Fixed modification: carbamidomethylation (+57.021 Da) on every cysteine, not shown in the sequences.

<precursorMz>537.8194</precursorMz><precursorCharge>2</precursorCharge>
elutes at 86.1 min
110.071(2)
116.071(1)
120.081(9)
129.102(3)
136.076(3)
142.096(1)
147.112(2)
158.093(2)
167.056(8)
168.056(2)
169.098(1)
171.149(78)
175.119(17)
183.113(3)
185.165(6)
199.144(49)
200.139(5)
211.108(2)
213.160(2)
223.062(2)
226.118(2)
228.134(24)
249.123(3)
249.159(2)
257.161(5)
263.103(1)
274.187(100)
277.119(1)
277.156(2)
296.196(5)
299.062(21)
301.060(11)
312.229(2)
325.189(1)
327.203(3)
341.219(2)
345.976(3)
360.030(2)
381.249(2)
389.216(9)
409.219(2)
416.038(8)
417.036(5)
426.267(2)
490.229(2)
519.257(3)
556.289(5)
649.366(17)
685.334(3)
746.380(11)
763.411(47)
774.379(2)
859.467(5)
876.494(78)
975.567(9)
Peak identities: 120.081: immonium F, 158.093: y1-NH3, 171.149: a2, 175.119: y1, 185.165: int VL-CO, 199.144: b2, 200.139: int LN-CO, 213.160: int VL, 228.134: int LN, 257.161: y2-NH3, 263.103: int FD, 274.187: y2, 312.229: b3, 325.189: y5++, 327.203: int VLN, 341.219: int LNI, 389.216: y3, 426.267: b4, 490.229: int NIFD, 519.257: y4-NH3, 649.366: y5, 746.380: y6-NH3, 763.411: y6, 859.467: y7-NH3, 876.494: y7, 975.567: y8
Candidate sequences:
  VVLNIFDVR (99%)
Formula: C50H83N13O13
Monoisotopic mass: 1073.6233 Da
Precursor mass error: +0.9 ppm
Matched intensity: 82%
Bond coverage: 7 of 8
Protein: Eukaryotic translation initiation factor 3 subunit B (LOC101267059, A0A3Q7EK17)
Position in protein: 285-293
Taxon: Solanum lycopersicum
Observed mass: 1073.624 Da
Stretches of unproven order: I5-F6

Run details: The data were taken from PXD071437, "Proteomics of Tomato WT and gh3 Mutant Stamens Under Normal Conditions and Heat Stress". Origin (species): Solanum lycopersicum. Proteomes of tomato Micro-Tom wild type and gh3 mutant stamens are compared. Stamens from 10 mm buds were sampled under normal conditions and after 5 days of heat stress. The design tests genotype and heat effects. Sample details: strain: Micro-Tom; material: stamens from 10 mm floral buds. Protease for the digest: trypsin. For these measurements the instrument was Q Exactive.